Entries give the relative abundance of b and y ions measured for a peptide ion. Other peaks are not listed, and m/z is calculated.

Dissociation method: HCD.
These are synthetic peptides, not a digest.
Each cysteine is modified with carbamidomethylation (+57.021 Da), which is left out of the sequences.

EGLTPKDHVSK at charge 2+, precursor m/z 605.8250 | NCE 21
> [810.447,999] <y7>
> [541.304,789] <y10²⁺>
> [741.378,529] <b7>
> [234.145,509] <y2>
> [456.251,500] <y8²⁺>
> [470.272,480] <y4>
> [977.505,440] <b9>
> [532.772,380] <b10²⁺>
> [401.203,340] <b4>
> [300.155,200] <b3>
> [911.495,200] <y8>
> [1064.537,160] <b10>
> [147.113,130] <y1>
> [405.727,90] <y7²⁺>
> [489.256,90] <b9²⁺>
> [878.437,80] <b8>
> [187.071,70] <b2>
> [585.299,70] <y5>
> [333.213,60] <y3>
> [626.351,60] <b6>

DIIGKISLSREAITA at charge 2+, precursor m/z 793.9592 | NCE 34
> [229.118,999] <b2>
> [947.516,909] <y9>
> [1060.600,789] <y10>
> [1245.716,460] <y12>
> [191.103,320] <y2>
> [640.403,260] <b6>
> [642.370,250] <b12²⁺>
> [342.202,230] <b3>
> [747.400,230] <y7>
> [698.912,170] <b13²⁺>
> [860.484,170] <y8>
> [399.224,150] <b4>
> [623.362,130] <y12²⁺>
> [679.904,130] <y13²⁺>
> [1188.695,100] <y11>
> [594.851,90] <y11²⁺>
> [527.319,80] <b5>
> [606.851,70] <b11²⁺>
> [660.367,70] <y6>
> [727.435,70] <b7>
> [749.435,70] <b14²⁺>
> [1358.800,70] <y13>
> [1283.732,40] <b12>
> [542.330,30] <b10²⁺>
> [927.551,30] <b9>
> [304.187,20] <y3>
> [736.446,20] <y14²⁺>
> [1396.816,20] <b13>
> [1083.652,10] <b10>

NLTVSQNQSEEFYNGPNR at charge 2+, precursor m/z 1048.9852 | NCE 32
> [443.236,999] <y4>
> [1669.720,606] <y14>
> [228.134,561] <b2>
> [1212.528,494] <y10>
> [557.279,382] <y5>
> [1454.630,370] <y12>
> [720.342,348] <y6>
> [867.411,337] <y7>
> [329.182,314] <b3>
> [996.453,247] <y8>
> [1340.587,202] <y11>
> [1125.496,146] <y9>
> [1582.688,146] <y13>
> [175.119,135] <y1>
> [386.215,135] <y3>
> [1768.789,101] <y15>
> [515.282,67] <b5>
> [757.384,45] <b7>

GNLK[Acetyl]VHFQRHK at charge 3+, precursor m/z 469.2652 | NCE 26
> [617.862,999] <y9²⁺>
> [561.320,889] <y8²⁺>
> [476.267,849] <y7²⁺>
> [561.812,500] <b9²⁺>
> [172.072,310] <b2>
> [426.733,260] <y6²⁺>
> [285.156,150] <b3>
> [715.400,120] <y5>
> [554.330,50] <b5>
> [852.459,50] <y6>
> [147.113,40] <y1>
> [358.204,40] <y5²⁺>
> [568.331,40] <y4>
> [951.527,40] <y7>
> [284.172,20] <y2>
> [440.273,20] <y3>
> [228.134,10] <b4²⁺>

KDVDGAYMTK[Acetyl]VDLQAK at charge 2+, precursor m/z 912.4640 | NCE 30
> [1366.703,999] <y12>
> [1238.645,939] <y10>
> [458.225,909] <b4>
> [459.293,879] <y4>
> [944.541,819] <y8>
> [1075.582,799] <y9>
> [574.320,729] <y5>
> [218.150,709] <y2>
> [586.283,629] <b6>
> [1365.635,599] <b12>
> [749.346,519] <b7>
> [244.129,490] <b2>
> [343.198,490] <b3>
> [673.388,490] <y6>
> [1481.730,440] <y13>
> [843.493,370] <y7>
> [346.208,360] <y3>
> [1151.540,330] <b10>
> [1250.609,320] <b11>
> [147.113,310] <y1>
> [1309.682,240] <y11>
> [1695.826,220] <y15>
> [981.435,210] <b9>
> [683.321,190] <b12²⁺>
> [1580.799,190] <y14>
> [1606.778,110] <b14>
> [839.411,100] <b15²⁺>
> [515.246,90] <b5>
> [1478.720,80] <b13>
> [848.417,60] <y15²⁺>

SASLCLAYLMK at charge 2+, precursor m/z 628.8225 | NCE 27
> [898.453,999] <y7>
> [1098.569,490] <y9>
> [738.422,450] <y6>
> [1011.537,410] <y8>
> [159.076,370] <b2>
> [625.338,290] <y5>
> [246.108,250] <b3>
> [449.730,210] <y7²⁺>
> [554.301,190] <y4>
> [147.113,170] <y1>
> [391.237,150] <y3>
> [506.272,150] <y8²⁺>
> [278.153,130] <y2>
> [549.788,70] <y9²⁺>
> [359.193,30] <b4>
> [1110.532,30] <b10>